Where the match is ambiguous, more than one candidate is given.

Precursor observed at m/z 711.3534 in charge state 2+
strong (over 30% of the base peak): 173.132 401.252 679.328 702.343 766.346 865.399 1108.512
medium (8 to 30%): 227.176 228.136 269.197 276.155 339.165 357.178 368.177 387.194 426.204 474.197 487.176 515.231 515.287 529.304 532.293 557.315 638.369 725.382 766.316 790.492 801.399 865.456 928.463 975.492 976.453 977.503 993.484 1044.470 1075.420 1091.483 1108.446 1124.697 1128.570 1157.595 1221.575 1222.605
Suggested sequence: SLIDQVSM[Oxidation]QQEK
Confidence in the match: firm
Competing matches: none in contention
Mods: oxidation on M8
Error: +3.8 ppm
Backbone bonds with an ion: 8 of 11
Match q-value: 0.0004
Precursor neutral mass: 1420.692 Da
Marked peaks:
173.132	a2
227.176	int(LI)
228.136	int(QV)
276.155	y2
357.178	int(IDQ)
387.194	y3-NH3
515.231	y4-NH3
529.304	a5
532.293	y4
557.315	b5
638.369	b6-H2O
679.328	y5
702.343	prec-H2O²⁺
725.382	b7-H2O
766.346	y6
865.399	y7
975.492	y8-H2O
976.453	y8-NH3
993.484	y8
1091.483	y9-NH3
1108.512	y9
1128.570	b10-H2O
1157.595	y10-CH4SO
1221.575	y10

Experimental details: Organisms in this study: Arabidopsis thaliana and Zea mays. Enzyme used for proteolysis: trypsin. Instrument used: TripleTOF 5600.